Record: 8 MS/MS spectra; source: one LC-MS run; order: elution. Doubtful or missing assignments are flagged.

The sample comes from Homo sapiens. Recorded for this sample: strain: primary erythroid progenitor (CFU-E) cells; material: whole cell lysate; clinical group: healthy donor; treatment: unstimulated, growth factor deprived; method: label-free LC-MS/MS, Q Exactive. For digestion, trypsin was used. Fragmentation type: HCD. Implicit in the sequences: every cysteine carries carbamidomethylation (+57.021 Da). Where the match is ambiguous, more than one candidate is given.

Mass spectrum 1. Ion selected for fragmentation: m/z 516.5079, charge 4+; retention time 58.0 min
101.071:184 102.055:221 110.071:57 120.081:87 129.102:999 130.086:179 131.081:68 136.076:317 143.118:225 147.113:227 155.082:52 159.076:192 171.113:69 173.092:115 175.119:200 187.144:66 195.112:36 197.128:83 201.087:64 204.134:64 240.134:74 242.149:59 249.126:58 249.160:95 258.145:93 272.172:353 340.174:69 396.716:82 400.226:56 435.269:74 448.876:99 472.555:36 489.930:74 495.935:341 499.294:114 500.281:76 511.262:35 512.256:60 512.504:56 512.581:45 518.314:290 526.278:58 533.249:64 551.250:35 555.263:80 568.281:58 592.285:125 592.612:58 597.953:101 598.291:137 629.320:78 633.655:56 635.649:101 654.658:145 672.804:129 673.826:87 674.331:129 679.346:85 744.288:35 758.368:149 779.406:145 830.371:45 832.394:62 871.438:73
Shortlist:
#1 TGIQEM(ox)REALQEKEEQK [99%]
Modifications: oxidation on M6; Theoretical neutral mass: 2062.0001 Da; Error: +1.2 ppm; Backbone bonds with an ion: 8 of 16
Peak annotations: [(147.113, "y1"), (533.249, "y4"), (512.256, "y12+++"), (555.263, "y13+++"), (597.953, "y14+++"), (635.649, "y15+++"), (654.658, "y16+++"), (159.076, "b2"), (832.394, "b7"), (129.102, "y1-H2O"), (130.086, "y1-NH3"), (258.145, "y2-NH3"), (131.081, "a2"), (101.071, "Imm-Q"), (102.055, "Imm-E"), (598.291, "y14+++ isotope")]

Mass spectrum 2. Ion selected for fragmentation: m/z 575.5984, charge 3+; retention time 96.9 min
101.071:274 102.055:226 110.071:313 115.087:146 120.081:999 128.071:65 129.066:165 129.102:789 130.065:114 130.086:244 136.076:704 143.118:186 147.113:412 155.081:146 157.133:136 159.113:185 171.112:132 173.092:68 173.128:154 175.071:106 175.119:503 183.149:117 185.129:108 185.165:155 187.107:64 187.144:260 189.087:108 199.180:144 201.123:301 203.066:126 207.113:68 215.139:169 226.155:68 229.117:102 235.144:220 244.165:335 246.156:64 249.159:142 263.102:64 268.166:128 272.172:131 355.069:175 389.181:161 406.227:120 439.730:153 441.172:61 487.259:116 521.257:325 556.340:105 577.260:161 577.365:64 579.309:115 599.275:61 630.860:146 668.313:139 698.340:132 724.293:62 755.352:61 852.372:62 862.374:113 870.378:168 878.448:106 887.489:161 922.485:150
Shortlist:
#1 ESHSPFGLDSFN(deam)STAK [90%]
Modifications: deamidation on N12; Theoretical neutral mass: 1723.7689 Da; Error: +2.6 ppm; Backbone bonds with an ion: 7 of 15
Peak annotations: [(147.113, "y1"), (406.227, "y4"), (521.257, "y5"), (668.313, "y6"), (755.352, "y7"), (870.378, "y8"), (441.172, "b4"), (129.102, "y1-H2O"), (130.086, "y1-NH3"), (201.123, "y2-NH3"), (852.372, "y8-H2O"), (724.293, "b7-H2O"), (102.055, "a1"), (189.087, "a2"), (389.181, "internal-SPFG"), (110.071, "Imm-H"), (120.081, "Imm-F")]

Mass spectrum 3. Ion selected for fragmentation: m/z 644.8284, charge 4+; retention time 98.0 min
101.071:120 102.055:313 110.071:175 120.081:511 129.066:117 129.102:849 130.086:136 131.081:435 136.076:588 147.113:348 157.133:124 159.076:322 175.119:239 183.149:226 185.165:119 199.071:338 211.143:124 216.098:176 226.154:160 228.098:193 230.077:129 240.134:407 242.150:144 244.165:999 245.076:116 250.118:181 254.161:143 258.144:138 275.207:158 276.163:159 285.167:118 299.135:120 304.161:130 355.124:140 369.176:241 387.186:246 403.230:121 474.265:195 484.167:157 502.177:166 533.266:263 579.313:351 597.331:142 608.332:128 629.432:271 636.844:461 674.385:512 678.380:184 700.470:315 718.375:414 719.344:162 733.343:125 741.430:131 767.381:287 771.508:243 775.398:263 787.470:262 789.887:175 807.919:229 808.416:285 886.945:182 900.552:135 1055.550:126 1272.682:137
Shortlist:
#1 EKEPIVDNTNYGADEEAAGALLKK selected as M+1 [90%]
Modifications: none; Theoretical neutral mass: 2574.2813 Da; Backbone bonds with an ion: 13 of 23
Peak annotations: [(147.113, "y1"), (275.207, "y2"), (629.432, "y6"), (700.470, "y7"), (771.508, "y8"), (900.552, "y9"), (608.332, "y12++"), (1272.682, "y13"), (636.844, "y13++"), (718.375, "y14++"), (775.398, "y15++"), (258.144, "b2"), (387.186, "b3"), (597.331, "b5"), (129.102, "y1-H2O"), (130.086, "y1-NH3"), (240.134, "b2-H2O"), (369.176, "b3-H2O"), (579.313, "b5-H2O"), (678.380, "b6-H2O"), (102.055, "a1"), (242.150, "internal-GAL"), (136.076, "Imm-Y")]

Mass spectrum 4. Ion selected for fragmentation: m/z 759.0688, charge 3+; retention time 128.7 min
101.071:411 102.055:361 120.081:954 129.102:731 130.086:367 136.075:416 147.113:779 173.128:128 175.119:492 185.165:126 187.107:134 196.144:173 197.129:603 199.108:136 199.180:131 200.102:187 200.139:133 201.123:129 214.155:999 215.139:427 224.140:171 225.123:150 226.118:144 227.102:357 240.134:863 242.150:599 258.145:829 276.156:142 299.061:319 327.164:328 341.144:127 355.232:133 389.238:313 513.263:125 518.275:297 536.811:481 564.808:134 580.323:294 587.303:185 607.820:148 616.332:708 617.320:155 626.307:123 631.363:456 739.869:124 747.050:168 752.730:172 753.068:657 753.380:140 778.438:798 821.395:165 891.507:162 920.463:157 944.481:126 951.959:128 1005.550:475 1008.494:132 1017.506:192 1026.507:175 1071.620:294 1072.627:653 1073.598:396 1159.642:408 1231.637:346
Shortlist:
#1 QLLQSKEESPENLFLELEK selected as M+1 [90%]
Modifications: none; Theoretical neutral mass: 2273.1791 Da; Backbone bonds with an ion: 11 of 18
Peak annotations: [(147.113, "y1"), (276.156, "y2"), (389.238, "y3"), (518.275, "y4"), (631.363, "y5"), (778.438, "y6"), (891.507, "y7"), (1005.550, "y8"), (1231.637, "y10"), (616.332, "y10++"), (242.150, "b2"), (355.232, "b3"), (129.102, "y1-H2O"), (130.086, "y1-NH3"), (258.145, "y2-H2O"), (607.820, "y10-NH3++"), (951.959, "y16-NH3++"), (1008.494, "y17-NH3++"), (224.140, "b2-H2O"), (225.123, "b2-NH3"), (1026.507, "b9-NH3"), (513.263, "b9-H2O++"), (626.307, "b11-H2O++"), (739.869, "b13-H2O++"), (101.071, "a1"), (214.155, "a2"), (752.730, "p-H2O+++"), (753.068, "p-NH3+++"), (199.108, "internal-PE-CO"), (227.102, "internal-PE"), (341.144, "internal-PEN"), (102.055, "Imm-E"), (120.081, "Imm-F")]

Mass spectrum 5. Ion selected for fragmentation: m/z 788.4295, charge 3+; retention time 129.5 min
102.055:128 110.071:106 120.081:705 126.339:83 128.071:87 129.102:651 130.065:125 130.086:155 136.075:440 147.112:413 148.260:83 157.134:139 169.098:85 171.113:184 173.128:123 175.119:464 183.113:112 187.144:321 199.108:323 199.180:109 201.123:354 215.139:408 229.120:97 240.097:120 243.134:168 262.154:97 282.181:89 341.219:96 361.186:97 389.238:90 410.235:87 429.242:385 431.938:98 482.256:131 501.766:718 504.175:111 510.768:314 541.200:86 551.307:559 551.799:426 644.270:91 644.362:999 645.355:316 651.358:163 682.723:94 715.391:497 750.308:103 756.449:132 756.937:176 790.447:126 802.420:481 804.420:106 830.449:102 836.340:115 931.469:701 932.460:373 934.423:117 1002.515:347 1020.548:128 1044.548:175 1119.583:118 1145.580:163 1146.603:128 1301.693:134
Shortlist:
#1 TPPSVGPPSVTVVTLESAPSALEK [90%]
Modifications: none; Theoretical neutral mass: 2362.2632 Da; Error: +1.5 ppm; Backbone bonds with an ion: 11 of 23
Peak annotations: [(147.112, "y1"), (389.238, "y3"), (644.362, "y6"), (715.391, "y7"), (802.420, "y8"), (931.469, "y9"), (1044.548, "y10"), (199.108, "b2"), (482.256, "b5"), (1020.548, "b11"), (1119.583, "b12"), (129.102, "y1-H2O"), (130.086, "y1-NH3"), (1002.515, "b11-H2O"), (1301.693, "b14-H2O"), (171.113, "a2"), (102.055, "Imm-E")]

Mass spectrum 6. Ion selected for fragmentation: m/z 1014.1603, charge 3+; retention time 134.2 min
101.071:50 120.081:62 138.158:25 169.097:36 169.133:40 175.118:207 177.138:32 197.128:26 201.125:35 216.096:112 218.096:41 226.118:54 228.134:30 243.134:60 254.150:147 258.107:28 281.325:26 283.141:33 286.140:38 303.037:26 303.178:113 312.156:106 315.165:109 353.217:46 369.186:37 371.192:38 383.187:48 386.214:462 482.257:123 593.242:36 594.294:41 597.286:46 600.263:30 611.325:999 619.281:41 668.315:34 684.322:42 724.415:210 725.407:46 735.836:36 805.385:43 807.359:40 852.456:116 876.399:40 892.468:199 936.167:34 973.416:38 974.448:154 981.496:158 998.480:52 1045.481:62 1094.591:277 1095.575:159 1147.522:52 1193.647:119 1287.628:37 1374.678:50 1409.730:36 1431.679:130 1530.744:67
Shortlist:
#1 VADPVDSSNLDTCGSISQVIEQLPQPNR selected as M+1 [50%]
#2 VADPVDSSNLDTCGSISQ(deam)VIEQLPQPNR [35%]
Peak annotations under the best match: [(175.118, "y1"), (386.214, "y3"), (611.325, "y5"), (724.415, "y6"), (852.456, "y7"), (981.496, "y8"), (1094.591, "y9"), (1193.647, "y10"), (286.140, "b3"), (383.187, "b4"), (482.257, "b5"), (597.286, "b6"), (684.322, "b7"), (998.480, "b10"), (369.186, "y3-NH3"), (594.294, "y5-NH3"), (169.133, "internal-PV-CO"), (197.128, "internal-PV"), (216.096, "internal-SQ"), (226.118, "internal-PQ"), (228.134, "internal-NL"), (243.134, "internal-IE"), (258.107, "internal-EQ"), (312.156, "internal-DPV"), (315.165, "internal-SNL"), (371.192, "internal-IEQ"), (600.263, "internal-PVDSSN"), (101.071, "Imm-Q")]

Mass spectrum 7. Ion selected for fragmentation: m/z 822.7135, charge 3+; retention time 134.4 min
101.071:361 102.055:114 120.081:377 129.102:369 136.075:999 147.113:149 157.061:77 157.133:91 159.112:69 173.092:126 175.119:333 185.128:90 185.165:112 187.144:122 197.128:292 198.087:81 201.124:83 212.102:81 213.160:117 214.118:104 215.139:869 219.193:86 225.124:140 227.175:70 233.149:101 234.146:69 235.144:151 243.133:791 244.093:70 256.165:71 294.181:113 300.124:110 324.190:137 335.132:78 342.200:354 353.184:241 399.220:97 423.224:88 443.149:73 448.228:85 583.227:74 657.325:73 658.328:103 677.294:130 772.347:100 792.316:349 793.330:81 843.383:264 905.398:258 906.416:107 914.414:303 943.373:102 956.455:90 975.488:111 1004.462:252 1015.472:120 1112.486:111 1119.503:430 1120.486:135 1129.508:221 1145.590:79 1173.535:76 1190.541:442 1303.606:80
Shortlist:
#1 EIQDDMQTLYVNTAADSFEFK selected as M+1 [90%]
Modifications: none; Theoretical neutral mass: 2464.1104 Da; Backbone bonds with an ion: 10 of 20
Peak annotations: [(147.113, "y1"), (294.181, "y2"), (423.224, "y3"), (657.325, "y5"), (772.347, "y6"), (843.383, "y7"), (914.414, "y8"), (1015.472, "y9"), (1129.508, "y10"), (243.133, "b2"), (129.102, "y1-H2O"), (1112.486, "y10-NH3"), (225.124, "b2-H2O"), (353.184, "b3-H2O"), (583.227, "b5-H2O"), (943.373, "b8-H2O"), (102.055, "a1"), (215.139, "a2"), (173.092, "internal-TA"), (214.118, "internal-VN"), (244.093, "internal-QD"), (101.071, "Imm-Q"), (120.081, "Imm-F"), (136.075, "Imm-Y"), (658.328, "y5 isotope")]

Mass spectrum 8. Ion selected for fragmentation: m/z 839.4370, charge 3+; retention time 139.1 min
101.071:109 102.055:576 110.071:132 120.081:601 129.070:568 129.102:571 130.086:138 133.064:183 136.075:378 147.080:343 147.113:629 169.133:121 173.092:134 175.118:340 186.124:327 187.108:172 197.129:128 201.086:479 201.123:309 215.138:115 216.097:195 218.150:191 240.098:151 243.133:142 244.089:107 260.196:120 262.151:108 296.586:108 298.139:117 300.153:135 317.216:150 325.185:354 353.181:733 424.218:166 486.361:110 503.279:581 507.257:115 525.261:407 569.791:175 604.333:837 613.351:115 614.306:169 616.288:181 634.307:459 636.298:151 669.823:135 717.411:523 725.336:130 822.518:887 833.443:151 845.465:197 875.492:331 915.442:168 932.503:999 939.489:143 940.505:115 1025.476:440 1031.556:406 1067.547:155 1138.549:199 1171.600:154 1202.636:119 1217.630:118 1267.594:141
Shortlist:
#1 QQIATEKQDLEAEVSQLTGEVAK selected as M+1 [90%]
Modifications: none; Theoretical neutral mass: 2514.2813 Da; Backbone bonds with an ion: 9 of 22
Peak annotations: [(147.113, "y1"), (218.150, "y2"), (317.216, "y3"), (503.279, "y5"), (604.333, "y6"), (717.411, "y7"), (845.465, "y8"), (932.503, "y9"), (1031.556, "y10"), (129.102, "y1-H2O"), (130.086, "y1-NH3"), (201.123, "y2-NH3"), (240.098, "b2-NH3"), (353.181, "b3-NH3"), (424.218, "b4-NH3"), (525.261, "b5-NH3"), (1025.476, "b9-NH3"), (569.791, "b10-NH3++"), (1267.594, "b11-NH3"), (634.307, "b11-NH3++"), (669.823, "b12-NH3++"), (101.071, "a1"), (173.092, "internal-AT"), (187.108, "internal-VS"), (197.129, "internal-LT-H2O"), (201.086, "internal-EA"), (215.138, "internal-LT"), (216.097, "internal-SQ"), (243.133, "internal-LE"), (244.089, "internal-QD"), (300.153, "internal-AEV"), (102.055, "Imm-E")]